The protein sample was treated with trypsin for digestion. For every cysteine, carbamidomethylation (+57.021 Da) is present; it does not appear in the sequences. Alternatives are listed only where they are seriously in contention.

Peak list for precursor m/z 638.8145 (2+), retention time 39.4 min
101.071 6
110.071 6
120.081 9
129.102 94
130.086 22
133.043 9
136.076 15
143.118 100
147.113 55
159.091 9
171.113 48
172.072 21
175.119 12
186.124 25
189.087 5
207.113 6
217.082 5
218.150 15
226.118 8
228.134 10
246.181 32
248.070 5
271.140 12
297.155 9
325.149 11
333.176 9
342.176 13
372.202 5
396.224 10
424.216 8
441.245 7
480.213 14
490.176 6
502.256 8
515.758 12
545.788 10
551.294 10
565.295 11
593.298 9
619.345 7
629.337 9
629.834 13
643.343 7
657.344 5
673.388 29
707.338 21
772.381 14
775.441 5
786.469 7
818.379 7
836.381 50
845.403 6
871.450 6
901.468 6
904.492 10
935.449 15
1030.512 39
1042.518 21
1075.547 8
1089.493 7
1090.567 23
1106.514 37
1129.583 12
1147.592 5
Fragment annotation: y1 +K at 147.11, y2 +A at 218.15, y3 +D at 333.18, y4 +M(ox) at 480.21, y5 +I at 593.30, y6 +N at 707.34, y7 +E at 836.38, y8 +V at 935.45, y10 +GN at 1106.51, b2 +AV at 171.11, b3 +G at 228.13, b4 +N at 342.18, b5 +V at 441.25, y1-H2O at 129.10, y1-NH3 at 130.09, y6-CH4SO at 643.34, y7-CH4SO at 772.38, y8-CH4SO at 871.45, y10-CH4SO at 1042.52, y10-NH3 at 1089.49, b4-NH3 at 325.15, b5-NH3 at 424.22, a2 at 143.12, int. GN at 172.07, int. VGN at 271.14
Assignment: AVGNVENIM(ox)DAK (confidence 99%)
PTMs: oxidation on M9 | Formula: C52H89N15O20S | Intensity explained: 60% | Cleavages seen: 10 of 11 | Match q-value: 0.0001 | Residues the ladder does not order: A1-V2
Likely interfering peptide: GKWERPFEVK (2+), giving b2 at 186.12, y2 at 246.18, b3 at 372.20, y5 at 619.35, b5 at 657.34, y6 at 775.44, b7 at 901.47, y7 at 904.49, b8 at 1030.51, y8 at 1090.57, b9 at 1129.58